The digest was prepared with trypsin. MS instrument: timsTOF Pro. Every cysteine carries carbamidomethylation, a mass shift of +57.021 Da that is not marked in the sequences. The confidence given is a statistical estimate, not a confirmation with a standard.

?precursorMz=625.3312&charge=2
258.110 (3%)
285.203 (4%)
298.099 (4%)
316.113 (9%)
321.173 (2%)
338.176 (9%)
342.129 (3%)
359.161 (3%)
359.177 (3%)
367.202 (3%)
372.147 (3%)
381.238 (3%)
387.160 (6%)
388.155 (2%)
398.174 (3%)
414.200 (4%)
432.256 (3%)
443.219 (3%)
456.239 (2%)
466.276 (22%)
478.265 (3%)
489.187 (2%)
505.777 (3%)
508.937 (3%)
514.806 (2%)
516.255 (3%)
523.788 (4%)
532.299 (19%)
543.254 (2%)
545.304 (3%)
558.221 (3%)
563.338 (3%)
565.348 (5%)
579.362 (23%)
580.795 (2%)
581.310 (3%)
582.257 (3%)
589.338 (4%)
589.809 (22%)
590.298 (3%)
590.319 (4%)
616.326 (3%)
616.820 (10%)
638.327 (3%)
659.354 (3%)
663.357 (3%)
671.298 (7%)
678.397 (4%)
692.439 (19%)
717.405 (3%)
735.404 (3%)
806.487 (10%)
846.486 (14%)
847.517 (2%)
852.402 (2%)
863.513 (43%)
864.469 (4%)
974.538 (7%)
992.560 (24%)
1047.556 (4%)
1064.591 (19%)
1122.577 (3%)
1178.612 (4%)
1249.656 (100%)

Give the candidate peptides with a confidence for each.
#1 ADAEGNLIYRK, confident, 99%

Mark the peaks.
466.276	y(3)
579.362	y(4)
692.439	y(5)
806.487	y(6)
863.513	y(7)
432.256	y(7)^2
992.560	y(8)
532.299	y(9)^2
1178.612	y(10)
589.809	y(10)^2
258.110	b(3)
558.221	b(6)
671.298	b(7)
285.203	y(2)-18
846.486	y(7)-17
974.538	y(8)-18
523.788	y(9)-17^2
581.310	y(10)-17^2
616.326	precursor-18^2
616.820	precursor-17^2
1249.656	precursor
316.113	DAE internal
414.200	EGNL internal